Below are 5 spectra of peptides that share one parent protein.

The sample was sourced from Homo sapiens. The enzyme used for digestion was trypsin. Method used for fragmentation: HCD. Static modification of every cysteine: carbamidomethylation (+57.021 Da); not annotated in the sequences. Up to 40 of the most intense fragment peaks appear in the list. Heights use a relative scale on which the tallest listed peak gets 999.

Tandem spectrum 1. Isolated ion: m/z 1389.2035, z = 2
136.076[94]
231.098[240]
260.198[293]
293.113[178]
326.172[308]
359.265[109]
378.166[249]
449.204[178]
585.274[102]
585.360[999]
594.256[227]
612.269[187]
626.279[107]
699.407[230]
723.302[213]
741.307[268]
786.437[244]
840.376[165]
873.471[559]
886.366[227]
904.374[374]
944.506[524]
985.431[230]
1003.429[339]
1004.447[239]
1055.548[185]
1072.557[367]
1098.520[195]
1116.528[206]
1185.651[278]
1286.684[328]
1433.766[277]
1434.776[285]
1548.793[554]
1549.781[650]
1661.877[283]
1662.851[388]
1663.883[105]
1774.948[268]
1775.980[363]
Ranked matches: {"TEFAYEYVLLDFTLQASSNPEVIK": "very strong"}
Labelled peaks: Y immonium = 136.076, b2 = 231.098, y2 = 260.198, internal-YE = 293.113, internal-PEV = 326.172, y3 = 359.265, b3 = 378.166, b4 = 449.204, y5 = 585.360, b5-H2O = 594.256, b5 = 612.269, y6 = 699.407, b6-H2O = 723.302, b6 = 741.307, y7 = 786.437, y8 = 873.471, b7-H2O = 886.366, b7 = 904.374, y9 = 944.506, b8-H2O = 985.431, y10-NH3 = 1055.548, y10 = 1072.557, b9-H2O = 1098.520, b9 = 1116.528, y11 = 1185.651, y12 = 1286.684, y13 = 1433.766, y13 iso1 = 1434.776, y14 = 1548.793, y15 = 1661.877, y16 = 1774.948

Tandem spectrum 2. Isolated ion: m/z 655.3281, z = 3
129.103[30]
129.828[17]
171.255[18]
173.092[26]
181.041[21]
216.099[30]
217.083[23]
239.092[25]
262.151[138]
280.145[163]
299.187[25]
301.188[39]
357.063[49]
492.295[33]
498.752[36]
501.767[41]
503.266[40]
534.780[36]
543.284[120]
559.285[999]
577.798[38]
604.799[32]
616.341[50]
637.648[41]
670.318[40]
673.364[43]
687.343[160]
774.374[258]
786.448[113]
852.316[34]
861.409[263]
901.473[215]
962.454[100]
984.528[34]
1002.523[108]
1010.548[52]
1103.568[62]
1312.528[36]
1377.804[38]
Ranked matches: {"ATSRSIGLDTTSSQPAESR": "very strong"}
Labelled peaks: b2 = 173.092, internal-SQ = 216.099, internal-DT = 217.083, y2 = 262.151, y5++ = 280.145, b10++ = 501.767, b11-H2O++ = 543.284, y5 = 559.285, b6 = 616.341, y6-NH3 = 670.318, b7 = 673.364, y6 = 687.343, y7 = 774.374, b8 = 786.448, y8 = 861.409, b9 = 901.473, y9 = 962.454, b10 = 1002.523, b11 = 1103.568

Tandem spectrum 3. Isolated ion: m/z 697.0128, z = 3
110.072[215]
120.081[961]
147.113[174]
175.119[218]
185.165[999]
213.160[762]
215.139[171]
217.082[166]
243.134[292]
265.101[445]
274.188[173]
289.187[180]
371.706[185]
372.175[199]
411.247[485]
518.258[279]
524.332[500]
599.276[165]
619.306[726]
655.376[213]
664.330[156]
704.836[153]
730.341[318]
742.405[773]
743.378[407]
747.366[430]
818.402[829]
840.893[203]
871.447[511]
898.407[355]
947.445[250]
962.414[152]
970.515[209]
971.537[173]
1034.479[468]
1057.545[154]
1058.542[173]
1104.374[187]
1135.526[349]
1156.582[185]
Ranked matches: {"LVIEECPLTSEAQTNDAAK": "very strong"}
Labelled peaks: y1 = 147.113, a2 = 185.165, b2 = 213.160, internal-LT = 215.139, internal-SE = 217.082, internal-IE = 243.134, y3 = 289.187, internal-IEE = 372.175, y5 = 518.258, y6 = 619.306, y13-H2O++ = 664.330, y7-NH3 = 730.341, y7 = 747.366, y8 = 818.402, y9 = 947.445, y10 = 1034.479, y11 = 1135.526

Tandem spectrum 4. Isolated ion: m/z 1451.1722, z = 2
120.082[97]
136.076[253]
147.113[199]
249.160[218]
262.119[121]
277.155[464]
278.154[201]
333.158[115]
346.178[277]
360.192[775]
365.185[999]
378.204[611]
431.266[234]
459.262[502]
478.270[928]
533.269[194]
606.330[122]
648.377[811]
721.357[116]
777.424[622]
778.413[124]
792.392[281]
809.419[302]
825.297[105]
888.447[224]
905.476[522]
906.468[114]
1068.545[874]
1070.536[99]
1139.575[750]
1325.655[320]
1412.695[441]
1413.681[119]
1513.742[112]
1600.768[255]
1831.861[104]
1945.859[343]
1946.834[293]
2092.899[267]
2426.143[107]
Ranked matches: {"LYTVFNAFDDDSTSWAYQEGILSMK": "very strong"}
Labelled peaks: F immonium = 120.082, Y immonium = 136.076, y1 = 147.113, a2 = 249.160, internal-FN = 262.119, b2 = 277.155, y2 = 278.154, internal-FNA = 333.158, b3-H2O = 360.192, y3 = 365.185, b3 = 378.204, b4-H2O = 459.262, y4 = 478.270, b5-H2O = 606.330, y6 = 648.377, b6-NH3 = 721.357, y7 = 777.424, b7-NH3 = 792.392, b7 = 809.419, y8-NH3 = 888.447, y8 = 905.476, y9 = 1068.545, y10 = 1139.575, y11 = 1325.655, y12 = 1412.695, y13 = 1513.742, y14 = 1600.768, y17 = 1945.859, y18 = 2092.899

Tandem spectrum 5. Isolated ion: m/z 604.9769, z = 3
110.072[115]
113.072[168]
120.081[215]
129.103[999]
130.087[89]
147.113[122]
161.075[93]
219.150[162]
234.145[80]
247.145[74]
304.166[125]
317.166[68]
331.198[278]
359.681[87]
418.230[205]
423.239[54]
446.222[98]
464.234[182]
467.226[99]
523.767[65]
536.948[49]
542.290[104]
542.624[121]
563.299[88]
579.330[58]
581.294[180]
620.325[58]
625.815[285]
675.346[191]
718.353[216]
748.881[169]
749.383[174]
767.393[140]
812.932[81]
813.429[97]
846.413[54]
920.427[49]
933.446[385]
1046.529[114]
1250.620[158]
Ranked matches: {"GMKFVGFISQHYSPSK": "very strong"}
Labelled peaks: H immonium = 110.072, F immonium = 120.081, y1-H2O = 129.103, y1-NH3 = 130.087, y1 = 147.113, a2 = 161.075, internal-FV-CO = 219.150, y2 = 234.145, internal-FV = 247.145, internal-FVG = 304.166, b3 = 317.166, y3 = 331.198, y6++ = 359.681, y4 = 418.230, b4-H2O = 446.222, b4 = 464.234, y8++ = 467.226, y9++ = 523.767, y14+++ = 542.290, y14+++ iso1 = 542.624, b5 = 563.299, y5 = 581.294, b6 = 620.325, y11++ = 625.815, y12++ = 675.346, y6 = 718.353, y13++ = 748.881, b7-H2O = 749.383, b7 = 767.393, y14++ = 812.932, y14++ iso1 = 813.429, y7 = 846.413, y8 = 933.446, y9 = 1046.529, y11 = 1250.620

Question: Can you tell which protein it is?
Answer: Raftlin-2 (RFTN2, Q52LD8).

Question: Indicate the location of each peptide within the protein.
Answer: TEFAYEYVLLDFTLQASSNPEVIK (32-55), LVIEECPLTSEAQTNDAAK (123-141), GMKFVGFISQHYSPSK (154-169), LYTVFNAFDDDSTSWAYQEGILSMK (245-269), ATSRSIGLDTTSSQPAESR (426-444).

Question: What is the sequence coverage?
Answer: 21% (103 of 501 residues).